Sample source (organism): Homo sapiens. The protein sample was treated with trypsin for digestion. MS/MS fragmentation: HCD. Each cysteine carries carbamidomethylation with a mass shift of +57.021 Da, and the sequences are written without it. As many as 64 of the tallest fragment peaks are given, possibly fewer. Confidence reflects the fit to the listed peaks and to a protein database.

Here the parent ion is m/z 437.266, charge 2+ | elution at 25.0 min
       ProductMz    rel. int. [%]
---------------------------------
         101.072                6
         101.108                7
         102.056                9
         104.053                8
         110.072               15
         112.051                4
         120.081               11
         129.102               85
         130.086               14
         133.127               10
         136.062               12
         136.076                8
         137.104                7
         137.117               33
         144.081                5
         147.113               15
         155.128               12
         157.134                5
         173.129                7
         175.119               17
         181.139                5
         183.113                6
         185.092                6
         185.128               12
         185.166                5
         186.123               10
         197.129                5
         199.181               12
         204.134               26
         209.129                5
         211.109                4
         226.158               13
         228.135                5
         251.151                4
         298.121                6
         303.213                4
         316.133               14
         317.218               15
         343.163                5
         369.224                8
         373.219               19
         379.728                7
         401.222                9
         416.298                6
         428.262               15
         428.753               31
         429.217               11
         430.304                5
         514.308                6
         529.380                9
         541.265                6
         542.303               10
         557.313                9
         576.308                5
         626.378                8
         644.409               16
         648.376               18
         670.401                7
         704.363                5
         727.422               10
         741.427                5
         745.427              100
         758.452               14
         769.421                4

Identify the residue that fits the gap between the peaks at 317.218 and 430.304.
Observed 113.086, residue mass 113.084, matched to leucine or isoleucine (L/I).

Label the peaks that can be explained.
y1 +K 147.113, y2 +G 204.134, y3 +L 317.218, y4 +I 430.304, y6 +SM 648.376, y7 +P 745.427, y7++ 373.219, b2 +KP 226.158, b5 +SMI 557.313, b6 +L 670.401, b7 +G 727.422, y1-H2O 129.102, y1-NH3 130.086, y2-H2O 186.123, b2-NH3 209.129, a1 101.108, p-H2O++ 428.262, p-NH3++ 428.753, int. PS 185.092, int. PSM-H2O 298.121, int. PSM 316.133, int. PSMI 429.217, int. PSMIL 542.303, M immonium 104.053

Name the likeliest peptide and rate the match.
KPSMILGK (confidence 99%)

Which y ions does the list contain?
y1, y2, y3, y4, y6 and y7.

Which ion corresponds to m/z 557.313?
It is b5 at m/z 557.313: the first 5 residues (KPSMI), charge 1+.